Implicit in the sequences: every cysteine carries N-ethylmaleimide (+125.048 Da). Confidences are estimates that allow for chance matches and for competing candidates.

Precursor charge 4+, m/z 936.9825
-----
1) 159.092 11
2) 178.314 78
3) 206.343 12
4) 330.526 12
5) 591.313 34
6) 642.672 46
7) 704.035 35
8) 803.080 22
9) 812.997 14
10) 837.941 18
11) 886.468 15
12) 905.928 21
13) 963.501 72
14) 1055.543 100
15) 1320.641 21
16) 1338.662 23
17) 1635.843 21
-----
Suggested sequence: DLNTSLQSHGVSVPSLPSPGPPPPIPPRPSSSSPSSGK, 0.60
Peak labels: 1055.54: y22^2; 963.50: y20^2; 642.67: y20^3; 704.04: y22^3; 591.31: y18^3; 1338.66: b13; 803.08: y25^3; 1635.84: b16; 1320.64: b13-H2O; 837.94: y17^2; 886.47: y18^2

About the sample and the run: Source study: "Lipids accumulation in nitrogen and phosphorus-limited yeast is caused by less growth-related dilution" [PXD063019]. Species listed for the study: Yarrowia lipolytica and Rhodotorula toruloides. Experimental condition: strain: IFO0880; material: cells; method: label-free data-dependent acquisition, Orbitrap Fusion Lumos. Proteolytic enzyme: trypsin. The technique used to fragment the peptides was HCD.